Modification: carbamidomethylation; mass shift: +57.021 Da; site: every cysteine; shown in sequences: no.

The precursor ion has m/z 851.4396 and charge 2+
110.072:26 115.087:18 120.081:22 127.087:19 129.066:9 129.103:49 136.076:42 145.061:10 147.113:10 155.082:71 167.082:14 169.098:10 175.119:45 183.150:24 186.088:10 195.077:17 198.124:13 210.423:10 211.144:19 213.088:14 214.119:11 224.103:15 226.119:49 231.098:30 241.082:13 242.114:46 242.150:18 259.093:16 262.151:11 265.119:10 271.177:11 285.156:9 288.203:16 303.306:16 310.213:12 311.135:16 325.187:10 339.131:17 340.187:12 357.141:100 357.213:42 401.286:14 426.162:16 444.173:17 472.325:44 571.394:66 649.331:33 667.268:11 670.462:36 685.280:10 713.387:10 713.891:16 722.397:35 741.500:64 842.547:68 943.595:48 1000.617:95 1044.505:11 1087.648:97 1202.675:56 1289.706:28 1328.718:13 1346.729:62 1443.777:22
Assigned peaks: int PG-CO = 127.087 | int GS = 145.061 | int PG = 155.082 | y1 = 175.119 | int PGS-H2O = 224.103 | a2 = 231.098 | b2-H2O = 241.082 | int PGS = 242.114 | b2 = 259.093 | y2-NH3 = 271.177 | y2 = 288.203 | int PGSD = 357.141 | y3 = 401.286 | int PGSDS = 444.173 | y4 = 472.325 | y5 = 571.394 | y6 = 670.462 | y15-H2O^2 = 713.387 | y15-H2O^2 13C = 713.891 | y15^2 = 722.397 | y7 = 741.500 | y8 = 842.547 | y9 = 943.595 | y10 = 1000.617 | y11 = 1087.648 | y12 = 1202.675 | y13 = 1289.706 | y14-H2O = 1328.718 | y14 = 1346.729 | y15 = 1443.777
Peptide call: EEPGSDSGTTAVVALIR - 99%
Mods: none
Molecular formula: C71H120N20O28
Calculated mass: 1700.8581 Da
Precursor mass error: +3.8 ppm
Matched intensity: 65%
Bond coverage: 15 of 16
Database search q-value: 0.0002
Order not shown by the fragments: none

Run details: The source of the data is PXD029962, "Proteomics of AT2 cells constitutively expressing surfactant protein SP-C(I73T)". Taxonomy: Mus musculus. Sample details: strain: C57BL/6J; material: isolated lung alveolar type 2 cells; genotype: Sftpc I73T knock-in (I73T/CreERT). The digestion used trypsin. Fragmentation: HCD; instrument: Q Exactive HF.